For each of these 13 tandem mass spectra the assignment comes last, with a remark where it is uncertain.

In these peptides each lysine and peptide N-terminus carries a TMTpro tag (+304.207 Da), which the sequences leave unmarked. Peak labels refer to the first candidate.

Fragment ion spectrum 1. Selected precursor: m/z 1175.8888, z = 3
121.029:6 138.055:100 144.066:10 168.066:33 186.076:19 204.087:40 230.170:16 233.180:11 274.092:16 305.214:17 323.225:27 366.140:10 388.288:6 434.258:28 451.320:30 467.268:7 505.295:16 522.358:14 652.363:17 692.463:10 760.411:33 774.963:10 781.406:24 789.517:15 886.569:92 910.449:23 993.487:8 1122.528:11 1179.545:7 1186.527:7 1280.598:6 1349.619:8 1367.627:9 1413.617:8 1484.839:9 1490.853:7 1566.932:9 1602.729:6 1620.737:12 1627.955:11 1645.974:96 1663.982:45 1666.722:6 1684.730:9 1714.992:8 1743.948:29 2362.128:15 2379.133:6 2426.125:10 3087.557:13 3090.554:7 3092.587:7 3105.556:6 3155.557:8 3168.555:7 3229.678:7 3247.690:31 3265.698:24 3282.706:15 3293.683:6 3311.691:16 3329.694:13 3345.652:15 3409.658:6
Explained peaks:
y1 +K 451.32
y2 +A 522.36
y4 +GL 692.46
y5 +P 789.52
y6 +P 886.57
y14 1743.95
b1 +E 434.26
b2 +A 505.30
b3 +F 652.36
b4 +E 781.41
b5 +E 910.45
b7 +M[+15.9949]E 1186.53
y13-H3PO4 2+ 774.96
y14-H3PO4 1645.97
b6-CH4SO 993.49
b7-CH4SO 1122.53
b8-CH4SO 1179.55
b9-CH4SO 1280.60
b10-CH4SO 1367.63
b10-H2O 1413.62
b13-H3PO4 1684.73
intact tag 305.21
Interpretation: EAFEEM[+15.9949]EGTSPSS[+79.9663]PPPSGVRS[+79.9663]PPGLAK, 55%; or EAFEEM[+15.9949]EGTS[+79.9663]PSSPPPSGVRS[+79.9663]PPGLAK, 15%; or EAFEEM[+15.9949]EGTSPSS[+79.9663]PPPS[+79.9663]GVRSPPGLAK, 10%; or EAFEEM[+15.9949]EGTS[+79.9663]PSS[+79.9663]PPPSGVRSPPGLAK, 5%; or something unlisted, 15%

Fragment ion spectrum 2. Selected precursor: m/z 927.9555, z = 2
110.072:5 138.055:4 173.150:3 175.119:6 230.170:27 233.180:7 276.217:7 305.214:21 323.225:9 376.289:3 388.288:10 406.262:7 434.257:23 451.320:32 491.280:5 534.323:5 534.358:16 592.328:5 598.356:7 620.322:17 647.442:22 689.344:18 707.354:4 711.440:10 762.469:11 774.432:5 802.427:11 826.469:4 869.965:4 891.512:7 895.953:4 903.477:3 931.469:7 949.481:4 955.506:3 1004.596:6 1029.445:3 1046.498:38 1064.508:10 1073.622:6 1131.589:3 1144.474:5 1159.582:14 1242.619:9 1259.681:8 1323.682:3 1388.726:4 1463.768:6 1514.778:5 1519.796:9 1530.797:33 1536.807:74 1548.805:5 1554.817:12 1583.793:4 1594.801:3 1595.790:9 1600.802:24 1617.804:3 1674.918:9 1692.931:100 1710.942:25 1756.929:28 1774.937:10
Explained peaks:
y1 +K 451.32
y2 +M[+15.9949] 598.36
y3 +L 711.44
y4 +D 826.47
y5 +E 955.51
b1 +E 434.26
b2 +G 491.28
b3 +E 620.32
b6 +S[+79.9663]LE 1029.45
b7 +D 1144.47
y2-CH4SO 534.36
y3-CH4SO 647.44
y4-CH4SO 762.47
y5-CH4SO 891.51
y6-CH4SO 1004.60
y9-H3PO4 1323.68
b4-H3PO4 689.34
b5-H3PO4 802.43
b6-H3PO4 931.47
b7-H3PO4 1046.50
b8-H3PO4 1159.58
a1 406.26
a3 592.33
p-CH4SO 2+ 895.95
intact tag 305.21
Interpretation: EGES[+79.9663]LEDLM[+15.9949]K, 99%

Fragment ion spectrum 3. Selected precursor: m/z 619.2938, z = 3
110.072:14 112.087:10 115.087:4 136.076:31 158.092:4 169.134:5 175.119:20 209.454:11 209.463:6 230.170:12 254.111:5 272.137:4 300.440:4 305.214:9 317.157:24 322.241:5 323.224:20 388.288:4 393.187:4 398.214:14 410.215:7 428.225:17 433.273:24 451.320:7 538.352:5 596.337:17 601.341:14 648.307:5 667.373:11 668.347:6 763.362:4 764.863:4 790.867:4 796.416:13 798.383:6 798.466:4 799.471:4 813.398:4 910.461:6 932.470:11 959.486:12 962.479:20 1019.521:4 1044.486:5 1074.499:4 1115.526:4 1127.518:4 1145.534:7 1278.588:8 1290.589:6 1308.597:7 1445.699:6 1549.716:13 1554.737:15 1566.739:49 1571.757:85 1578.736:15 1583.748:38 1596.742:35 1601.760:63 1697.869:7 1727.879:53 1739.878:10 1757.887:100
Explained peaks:
y1 +R 175.12
b1 +Q 433.27
b2 +Y 596.34
b3 +A 667.37
b4 +E 796.42
b5 +N 910.46
y1-NH3 158.09
y4-H3PO4 428.23
y8-H3PO4 962.48
R-NH3 immonium 112.09
Y immonium 136.08
intact tag 305.21
Interpretation: QYAENYTRPSS[+79.9663]R, 55%; or QYAENYTRPS[+79.9663]SR, 40%

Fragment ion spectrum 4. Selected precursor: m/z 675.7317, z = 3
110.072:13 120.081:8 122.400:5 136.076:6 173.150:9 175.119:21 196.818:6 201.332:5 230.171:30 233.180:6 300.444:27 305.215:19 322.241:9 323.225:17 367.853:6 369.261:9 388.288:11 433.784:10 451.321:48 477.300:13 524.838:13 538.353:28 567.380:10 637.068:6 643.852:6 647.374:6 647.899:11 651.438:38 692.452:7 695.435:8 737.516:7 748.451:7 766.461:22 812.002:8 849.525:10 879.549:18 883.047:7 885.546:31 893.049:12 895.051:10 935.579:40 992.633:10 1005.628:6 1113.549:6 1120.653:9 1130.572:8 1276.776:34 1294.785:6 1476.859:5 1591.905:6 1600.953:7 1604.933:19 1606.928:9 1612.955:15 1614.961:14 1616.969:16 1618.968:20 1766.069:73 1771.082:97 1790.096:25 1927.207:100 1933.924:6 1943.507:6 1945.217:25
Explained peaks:
y1 +K 451.32
y2 +S 538.35
y3 +L 651.44
y4 +D 766.46
y5 +L 879.55
y6 +I 992.63
b1 +K 737.52
b1 2+ 369.26
b2 2+ +E 433.78
y4-H2O 748.45
b3-H3PO4 935.58
b4-H3PO4 2+ 524.84
b6-H3PO4 1276.78
b7-H3PO4 2+ 695.44
intact tag 305.22
Interpretation: KES[+79.9663]ILDLSK, 99%

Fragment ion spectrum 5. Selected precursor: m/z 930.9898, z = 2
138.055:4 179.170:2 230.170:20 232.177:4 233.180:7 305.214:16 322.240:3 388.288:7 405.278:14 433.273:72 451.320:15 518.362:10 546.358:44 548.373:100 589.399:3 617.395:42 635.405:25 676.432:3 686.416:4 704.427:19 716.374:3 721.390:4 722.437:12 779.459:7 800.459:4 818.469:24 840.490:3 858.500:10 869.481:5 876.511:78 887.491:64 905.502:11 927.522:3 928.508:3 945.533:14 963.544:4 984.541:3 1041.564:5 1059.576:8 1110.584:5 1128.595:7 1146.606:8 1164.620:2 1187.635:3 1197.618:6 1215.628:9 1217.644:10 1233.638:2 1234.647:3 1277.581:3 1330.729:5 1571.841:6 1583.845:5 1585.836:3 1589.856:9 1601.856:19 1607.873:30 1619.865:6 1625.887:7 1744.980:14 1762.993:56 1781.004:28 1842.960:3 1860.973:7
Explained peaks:
y1 +K 451.32
y2 +P 548.37
y3 +S 635.41
y4 +S 722.44
y5 +G 779.46
y6 +P 876.51
b1 +Q 433.27
b2 +I 546.36
b3 +A 617.40
b4 +S 704.43
b5 +N 818.47
y6-H2O 858.50
y7-H3PO4 945.53
y8-H3PO4 1059.58
y9-H3PO4 1146.61
y10-H3PO4 1217.64
y11-H3PO4 1330.73
b4-H2O 686.42
b5-H2O 800.46
b6-H3PO4 887.49
b7-H3PO4 984.54
b8-H3PO4 1041.56
b9-H3PO4 1128.60
b10-H3PO4 1215.63
a1 405.28
a2 518.36
a3 589.40
a4 676.43
p 1860.97
intact tag 305.21
Interpretation: QIASNS[+79.9663]PGSSPK, 99%

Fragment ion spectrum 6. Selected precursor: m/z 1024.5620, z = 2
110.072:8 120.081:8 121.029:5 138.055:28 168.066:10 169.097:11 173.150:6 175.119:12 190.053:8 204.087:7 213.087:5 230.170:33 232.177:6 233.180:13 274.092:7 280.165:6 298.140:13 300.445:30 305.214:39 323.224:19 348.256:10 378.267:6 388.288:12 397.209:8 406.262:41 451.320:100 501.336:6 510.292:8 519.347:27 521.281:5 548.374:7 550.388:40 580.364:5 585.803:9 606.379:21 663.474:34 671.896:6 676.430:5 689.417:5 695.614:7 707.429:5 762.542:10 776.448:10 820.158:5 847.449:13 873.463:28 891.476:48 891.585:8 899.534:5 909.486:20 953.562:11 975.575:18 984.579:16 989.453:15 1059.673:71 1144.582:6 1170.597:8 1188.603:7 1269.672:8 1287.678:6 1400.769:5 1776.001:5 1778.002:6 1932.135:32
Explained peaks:
y1 +K 451.32
y2 +V 550.39
y3 +L 663.47
y4 +V 762.54
y5 +E 891.59
y7 +PA 1059.67
b1 +T 406.26
b2 +I 519.35
b3 +S 606.38
b4 +T 707.43
b6 +S[+79.9663]D 989.45
b2-H2O 501.34
b4-H2O 689.42
b5-H3PO4 776.45
b6-H3PO4 891.48
b9-H3PO4 1188.60
b10-H3PO4 1287.68
b11-H3PO4 1400.77
a1 378.27
p-H3PO4 2+ 975.58
internal-PA 169.10
internal-DP 213.09
internal-PAE 298.14
internal-PAEV 397.21
internal-PAEVL 510.29
intact tag 305.21
Interpretation: TISTS[+79.9663]DPAEVLVK, 95%

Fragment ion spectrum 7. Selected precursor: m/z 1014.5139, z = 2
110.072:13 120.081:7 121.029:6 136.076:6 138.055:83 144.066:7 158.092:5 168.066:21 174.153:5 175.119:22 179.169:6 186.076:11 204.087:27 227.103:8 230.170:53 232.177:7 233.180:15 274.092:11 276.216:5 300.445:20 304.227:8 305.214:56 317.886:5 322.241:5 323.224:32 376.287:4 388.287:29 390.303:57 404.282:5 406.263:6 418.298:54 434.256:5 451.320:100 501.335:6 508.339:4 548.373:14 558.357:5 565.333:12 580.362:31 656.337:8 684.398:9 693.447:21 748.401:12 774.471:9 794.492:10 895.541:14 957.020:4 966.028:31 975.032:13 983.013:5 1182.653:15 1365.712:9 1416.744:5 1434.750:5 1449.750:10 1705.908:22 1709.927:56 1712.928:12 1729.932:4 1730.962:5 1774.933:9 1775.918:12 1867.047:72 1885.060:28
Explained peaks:
y1 +K 451.32
y2 +E 580.36
y3 +L 693.45
y4 +T 794.49
y5 +T 895.54
y8 +GTE 1182.65
b1 +I 418.30
b2 +M[+15.9949] 565.33
y11-H3PO4 1365.71
b2-CH4SO 501.34
b3-CH4SO 558.36
b5-H3PO4 748.40
a1 390.30
intact tag 305.21
Interpretation: IM[+15.9949]GGS[+79.9663]GTETTLEK, 99%

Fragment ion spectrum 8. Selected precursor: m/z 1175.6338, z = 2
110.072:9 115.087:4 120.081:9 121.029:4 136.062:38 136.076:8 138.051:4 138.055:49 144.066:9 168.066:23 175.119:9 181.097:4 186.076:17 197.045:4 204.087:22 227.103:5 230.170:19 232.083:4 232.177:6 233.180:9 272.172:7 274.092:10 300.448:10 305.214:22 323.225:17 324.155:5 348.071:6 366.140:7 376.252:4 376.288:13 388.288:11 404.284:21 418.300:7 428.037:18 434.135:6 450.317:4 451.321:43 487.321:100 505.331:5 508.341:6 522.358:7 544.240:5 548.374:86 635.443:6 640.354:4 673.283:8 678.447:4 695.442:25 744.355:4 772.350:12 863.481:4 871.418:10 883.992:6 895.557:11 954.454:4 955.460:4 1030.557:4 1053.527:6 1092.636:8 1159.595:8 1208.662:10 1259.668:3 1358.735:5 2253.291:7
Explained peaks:
y1 +K 451.32
y2 +P 548.37
y3 +F 695.44
y5 +TV 895.56
b1 +V 404.28
b2-H3PO4 487.32
b7-H3PO4 1030.56
b8-H3PO4 1159.60
a1 376.29
internal-PPE 324.16
internal-PPEGY 544.24
internal-PPEGYE 673.28
F immonium 120.08
Y immonium 136.08
intact tag 305.21
Interpretation: VT[+79.9663]PPEGYEVVTVFPK, 98%

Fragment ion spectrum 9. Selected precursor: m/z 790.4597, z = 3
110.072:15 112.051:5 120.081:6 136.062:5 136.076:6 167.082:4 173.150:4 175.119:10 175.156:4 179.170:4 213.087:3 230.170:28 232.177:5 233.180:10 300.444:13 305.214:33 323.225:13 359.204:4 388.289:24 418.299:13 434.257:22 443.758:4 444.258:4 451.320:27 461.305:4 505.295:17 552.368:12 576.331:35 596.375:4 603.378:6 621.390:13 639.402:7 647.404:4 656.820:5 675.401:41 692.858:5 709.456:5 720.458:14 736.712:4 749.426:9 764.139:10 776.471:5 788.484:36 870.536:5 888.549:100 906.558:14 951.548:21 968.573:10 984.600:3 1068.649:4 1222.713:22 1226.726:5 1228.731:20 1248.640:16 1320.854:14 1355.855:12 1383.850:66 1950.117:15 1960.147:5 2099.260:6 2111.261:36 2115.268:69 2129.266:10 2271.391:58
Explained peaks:
y1 +K 451.32
y2 +T 552.37
b1 +E 434.26
b2 +A 505.30
b3 +A 576.33
b4 +V 675.40
b5 +L 788.48
b6 +Y 951.55
b7 +K 1383.85
b9 2+ +PA 776.47
y3-H3PO4 621.39
y4-H3PO4 720.46
y6-H3PO4 888.55
y7-H3PO4 1320.85
a4 647.40
a7 1355.86
internal-YK 596.38
internal-LYK 709.46
Y immonium 136.08
intact tag 305.21
Interpretation: EAAVLYKPAVS[+79.9663]TK, 98%

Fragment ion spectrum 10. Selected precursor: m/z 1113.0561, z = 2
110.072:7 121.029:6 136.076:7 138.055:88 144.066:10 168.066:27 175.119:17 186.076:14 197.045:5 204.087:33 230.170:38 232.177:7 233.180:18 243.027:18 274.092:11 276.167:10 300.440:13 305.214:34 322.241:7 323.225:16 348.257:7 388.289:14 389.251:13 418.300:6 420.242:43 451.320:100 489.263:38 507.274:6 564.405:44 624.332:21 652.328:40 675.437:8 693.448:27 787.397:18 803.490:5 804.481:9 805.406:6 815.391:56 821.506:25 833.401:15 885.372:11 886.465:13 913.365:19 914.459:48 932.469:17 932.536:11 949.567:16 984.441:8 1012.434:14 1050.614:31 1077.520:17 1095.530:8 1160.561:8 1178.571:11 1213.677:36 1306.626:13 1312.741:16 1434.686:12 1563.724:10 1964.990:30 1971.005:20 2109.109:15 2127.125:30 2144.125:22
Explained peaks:
y1 +K 451.32
y2 +L 564.41
y3 +E 693.45
y4 +Q 821.51
y5 +Q 949.57
y6 +T 1050.61
y7 +Y 1213.68
y8 +V 1312.74
b1 +D 420.24
b4 +S[+79.9663]YY 913.37
b5 +V 1012.43
y3-H2O 675.44
y4-H2O 803.49
y4-NH3 804.48
y5-NH3 932.54
b2-H3PO4 489.26
b3-H3PO4 652.33
b4-H3PO4 815.39
b5-H3PO4 914.46
b6-H3PO4 1077.52
b7-H3PO4 1178.57
b8-H3PO4 1306.63
b9-H3PO4 1434.69
b10-H3PO4 1563.72
a4 885.37
a5 984.44
Y immonium 136.08
intact tag 305.21
Interpretation: DS[+79.9663]YYVYTQQELK, 99%

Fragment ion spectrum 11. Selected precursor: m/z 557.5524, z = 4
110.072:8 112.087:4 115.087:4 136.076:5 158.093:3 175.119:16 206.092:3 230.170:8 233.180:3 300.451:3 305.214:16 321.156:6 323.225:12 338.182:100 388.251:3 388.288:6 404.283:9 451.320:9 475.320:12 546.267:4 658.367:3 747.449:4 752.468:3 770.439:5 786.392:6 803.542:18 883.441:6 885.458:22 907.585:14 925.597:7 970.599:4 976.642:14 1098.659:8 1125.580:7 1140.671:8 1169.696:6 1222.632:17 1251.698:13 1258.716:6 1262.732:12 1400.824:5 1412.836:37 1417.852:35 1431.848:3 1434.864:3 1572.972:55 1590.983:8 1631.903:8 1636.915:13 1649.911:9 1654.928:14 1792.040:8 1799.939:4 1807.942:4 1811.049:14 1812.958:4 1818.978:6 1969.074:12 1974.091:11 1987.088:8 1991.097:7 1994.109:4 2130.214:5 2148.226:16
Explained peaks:
y1 +R 175.12
y2 +Y 338.18
y9 1125.58
y10 +P 1222.63
y1-NH3 158.09
y2-NH3 321.16
y6-NH3 786.39
y7-NH3 883.44
b3-H3PO4 907.59
b11-H3PO4 1792.04
R-NH3 immonium 112.09
Y immonium 136.08
intact tag 305.21
Interpretation: TKS[+79.9663]PPQPPRPDYR, 85%; or T[+79.9663]KSPPQPPRPDYR, 5%

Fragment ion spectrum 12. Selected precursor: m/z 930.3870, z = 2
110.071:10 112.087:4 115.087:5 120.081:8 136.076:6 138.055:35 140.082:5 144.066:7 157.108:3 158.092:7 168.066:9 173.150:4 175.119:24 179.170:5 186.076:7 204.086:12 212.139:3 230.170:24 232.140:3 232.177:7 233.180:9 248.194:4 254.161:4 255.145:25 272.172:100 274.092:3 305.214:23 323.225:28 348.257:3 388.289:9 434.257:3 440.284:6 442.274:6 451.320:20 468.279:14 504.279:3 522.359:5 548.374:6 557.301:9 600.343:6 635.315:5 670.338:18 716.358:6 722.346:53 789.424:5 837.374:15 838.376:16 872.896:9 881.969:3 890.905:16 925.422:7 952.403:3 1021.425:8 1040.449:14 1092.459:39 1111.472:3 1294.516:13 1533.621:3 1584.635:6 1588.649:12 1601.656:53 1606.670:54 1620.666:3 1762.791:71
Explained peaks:
y1 +R 175.12
y2 +P 272.17
y5 +FSE 635.32
y6 +S 722.35
y7 +D 837.37
y8 +D 952.40
b1 +Y 468.28
b3 +SD 670.34
y1-H2O 157.11
y1-NH3 158.09
y2-H2O 254.16
y2-NH3 255.15
y9-H3PO4 1021.43
y10-H3PO4 1092.46
y12-H3PO4 1294.52
b6-H3PO4 925.42
b7-H3PO4 1040.45
a1 440.28
R-NH3 immonium 112.09
F immonium 120.08
Y immonium 136.08
intact tag 305.21
Interpretation: YSDAS[+79.9663]DDSFSEPR, 99%

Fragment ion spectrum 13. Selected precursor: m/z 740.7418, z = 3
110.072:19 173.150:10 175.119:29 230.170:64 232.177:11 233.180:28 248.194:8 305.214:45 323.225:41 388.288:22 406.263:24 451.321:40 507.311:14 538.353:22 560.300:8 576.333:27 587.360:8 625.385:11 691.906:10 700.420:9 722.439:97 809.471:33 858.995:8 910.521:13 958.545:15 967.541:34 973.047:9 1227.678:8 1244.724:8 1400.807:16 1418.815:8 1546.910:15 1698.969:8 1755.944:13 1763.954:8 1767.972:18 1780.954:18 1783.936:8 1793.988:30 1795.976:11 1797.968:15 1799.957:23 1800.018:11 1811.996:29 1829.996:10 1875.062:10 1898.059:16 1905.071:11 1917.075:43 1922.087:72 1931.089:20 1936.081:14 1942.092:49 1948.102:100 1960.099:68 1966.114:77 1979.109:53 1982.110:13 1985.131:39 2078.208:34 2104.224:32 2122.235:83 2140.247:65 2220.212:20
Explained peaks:
y1 +K 451.32
y2 +S 538.35
y3 +S 625.39
y4 +P 722.44
y5 +S 809.47
y6 +T 910.52
y7 +G 967.54
y8 2+ +K 700.42
y9 +F 1546.91
b1 +T 406.26
b2 +T 507.31
y8-NH3 2+ 691.91
y11-H3PO4 2+ 859.00
b3-H3PO4 576.33
b8-H3PO4 1400.81
p 2220.21
intact tag 305.21
Interpretation: TTS[+79.9663]FKGTSPSSK, 95%

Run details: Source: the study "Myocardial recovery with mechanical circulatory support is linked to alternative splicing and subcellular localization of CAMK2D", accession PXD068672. The biological material was derived from Homo sapiens. SP3 digestion with Lys-C/trypsin, serial TiO2 then Fe-NTA phosphopeptide enrichment, TMTpro labelling, high-pH reversed-phase fractionation into 12 fractions, nanoLC C18 on Q Exactive HF-X, MS2 by HCD. Peptides were generated by digestion with trypsin. The experiment used Q Exactive HF-X as its mass spectrometer. Processing: isotope clusters collapsed and converted to charge 1; other peaks left as measured.